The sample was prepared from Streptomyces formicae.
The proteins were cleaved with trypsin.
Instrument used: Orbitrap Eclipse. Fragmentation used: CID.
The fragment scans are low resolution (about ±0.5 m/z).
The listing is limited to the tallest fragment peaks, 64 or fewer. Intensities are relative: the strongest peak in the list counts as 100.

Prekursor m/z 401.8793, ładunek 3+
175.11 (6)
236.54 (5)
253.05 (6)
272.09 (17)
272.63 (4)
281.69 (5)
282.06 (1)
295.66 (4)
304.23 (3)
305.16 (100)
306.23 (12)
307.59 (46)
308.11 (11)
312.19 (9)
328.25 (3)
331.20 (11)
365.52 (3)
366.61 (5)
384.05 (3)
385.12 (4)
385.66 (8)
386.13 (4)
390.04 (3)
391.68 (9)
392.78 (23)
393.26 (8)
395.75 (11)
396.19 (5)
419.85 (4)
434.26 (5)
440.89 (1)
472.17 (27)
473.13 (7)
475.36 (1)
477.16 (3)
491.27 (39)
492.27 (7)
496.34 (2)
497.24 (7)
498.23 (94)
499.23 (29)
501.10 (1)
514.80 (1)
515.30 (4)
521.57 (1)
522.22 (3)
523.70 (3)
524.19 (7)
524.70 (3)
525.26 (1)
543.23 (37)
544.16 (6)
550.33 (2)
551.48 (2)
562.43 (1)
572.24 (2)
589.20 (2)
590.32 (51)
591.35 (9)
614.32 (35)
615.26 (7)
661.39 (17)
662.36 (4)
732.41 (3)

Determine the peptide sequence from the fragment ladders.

The 3+ precursor at m/z 401.8793 corresponds to a neutral mass of 1202.616 Da.

y series (read from the C-terminus; start 19.018, water plus a proton):
y1 175.11: +156.09 = R
y2 312.19: +137.08 = H
y3 472.17: +159.98 = C(+57.02)
y4 543.23: +71.06 = A
y5 614.32: +71.09 = A
From the final y ion to the full peptide (MH+): 589.30 = a gap, perhaps E + R, or V + W, after taking off the terminal +304.21

b series, reading in from the N-terminus, initial value a proton (1.007):
b1 434.26: +433.25 = E with the terminal +304.21
b2 491.27: +57.01 = G
b3 590.32: +99.05 = V
b4 661.39: +71.07 = A
b5 732.41: +71.02 = A
Beyond the last b ion, up to the whole peptide (MH+, less water): 453.20 = an open gap

The peptide (+304.21)-EGVAAC(+57.02)HR is the match, with a theoretical mass of 1202.615 Da.

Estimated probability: 0.99
Peak labels: y1 175.11; y4^2 272.09; y5^2 307.59; y2 312.19; b4^2 331.20; y7^2 385.66; b1 434.26; y3 472.17; y3 13C 473.13; b2 491.27; b2 13C 492.27; b7^2 515.30; y4 543.23; y4 13C 544.16; b3 590.32; b3 13C 591.35; y5 614.32; y5 13C 615.26; b4 661.39; b4 13C 662.36; b5 732.41